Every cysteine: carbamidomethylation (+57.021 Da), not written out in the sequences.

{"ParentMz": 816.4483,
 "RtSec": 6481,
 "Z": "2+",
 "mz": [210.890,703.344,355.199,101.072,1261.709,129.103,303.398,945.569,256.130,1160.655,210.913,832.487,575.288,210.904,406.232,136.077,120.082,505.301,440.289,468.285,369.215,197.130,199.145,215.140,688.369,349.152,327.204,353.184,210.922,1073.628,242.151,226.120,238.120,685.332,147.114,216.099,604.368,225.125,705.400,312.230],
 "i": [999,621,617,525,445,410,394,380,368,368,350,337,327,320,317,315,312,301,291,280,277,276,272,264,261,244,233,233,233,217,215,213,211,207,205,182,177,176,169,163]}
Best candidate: ELQTSQLDLVVSATK (almost certain)
Calculated mass: 1630.8778 Da | Precursor mass error: +2.6 ppm | Cleavages seen: 9 of 14 | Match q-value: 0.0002 | Taxon: Drosophila melanogaster | Order taken from the database: E1-Q3, D8-L9, S12-T14
Matched peaks: 101.072 -> imm. Q; 1261.709 -> y(12); 129.103 -> y(1)-H2O; 945.569 -> y(9); 1160.655 -> y(11); 832.487 -> y(8); 406.232 -> y(4); 505.301 -> y(5); 215.140 -> a(2); 353.184 -> b(3)-H2O; 1073.628 -> y(10); 147.114 -> y(1); 604.368 -> y(6); 225.125 -> b(2)-H2O; 312.230 -> LVV internal

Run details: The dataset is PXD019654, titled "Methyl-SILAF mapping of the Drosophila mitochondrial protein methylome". Sampled organism(s): Drosophila melanogaster. Peptides were produced with trypsin as the protease. Method used for fragmentation: HCD.